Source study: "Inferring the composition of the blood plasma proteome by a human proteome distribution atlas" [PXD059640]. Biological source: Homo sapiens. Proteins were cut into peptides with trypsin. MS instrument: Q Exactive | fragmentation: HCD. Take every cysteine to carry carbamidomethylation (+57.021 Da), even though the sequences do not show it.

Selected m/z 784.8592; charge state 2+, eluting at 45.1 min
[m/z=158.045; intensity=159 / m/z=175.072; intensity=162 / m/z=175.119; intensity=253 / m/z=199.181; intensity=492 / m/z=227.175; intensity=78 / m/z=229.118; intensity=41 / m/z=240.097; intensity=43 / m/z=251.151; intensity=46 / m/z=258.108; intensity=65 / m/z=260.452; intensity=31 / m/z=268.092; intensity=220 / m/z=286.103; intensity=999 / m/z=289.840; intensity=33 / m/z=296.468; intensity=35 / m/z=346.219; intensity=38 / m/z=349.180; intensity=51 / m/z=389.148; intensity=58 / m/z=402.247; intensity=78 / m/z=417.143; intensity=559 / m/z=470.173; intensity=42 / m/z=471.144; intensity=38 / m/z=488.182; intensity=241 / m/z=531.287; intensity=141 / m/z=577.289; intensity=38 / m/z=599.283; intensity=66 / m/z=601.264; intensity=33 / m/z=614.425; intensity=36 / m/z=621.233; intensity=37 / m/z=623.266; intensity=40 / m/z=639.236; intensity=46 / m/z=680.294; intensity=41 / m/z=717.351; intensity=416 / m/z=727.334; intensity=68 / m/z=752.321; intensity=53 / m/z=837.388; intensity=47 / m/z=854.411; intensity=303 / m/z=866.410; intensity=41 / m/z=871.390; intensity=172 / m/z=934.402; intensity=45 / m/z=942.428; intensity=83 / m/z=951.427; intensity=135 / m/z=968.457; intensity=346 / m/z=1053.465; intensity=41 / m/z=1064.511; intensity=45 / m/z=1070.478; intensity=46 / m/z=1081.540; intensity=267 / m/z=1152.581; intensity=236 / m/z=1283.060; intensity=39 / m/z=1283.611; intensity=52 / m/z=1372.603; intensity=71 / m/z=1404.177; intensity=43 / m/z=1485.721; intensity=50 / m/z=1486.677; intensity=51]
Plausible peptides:
1. [+27.9949]-EQMALNHGEEQVR, very likely, 90%
Mods: formylation on the N-terminus | Chemical formula: C63H101N21O24S | Monoisotopic mass: 1567.7049 Da | Precursor mass error: -0.7 ppm | Matched intensity: 68% | Organism: Homo sapiens | Precursor neutral mass: 1567.704 Da | Stretches of unproven order: G8-E9, Q11-V12
Fragment annotation:
m/z 158.045: b1
m/z 175.119: y1
m/z 258.108: a2
m/z 268.092: b2-H2O
m/z 286.103: b2
m/z 389.148: a3
m/z 402.247: y3
m/z 417.143: b3
m/z 470.173: b4-H2O
m/z 488.182: b4
m/z 531.287: y4
m/z 601.264: b5
m/z 717.351: y6
m/z 837.388: y7-NH3
m/z 854.411: y7
m/z 951.427: y8-NH3
m/z 968.457: y8
m/z 1064.511: y9-NH3
m/z 1081.540: y9
m/z 1152.581: y10
m/z 1283.611: y11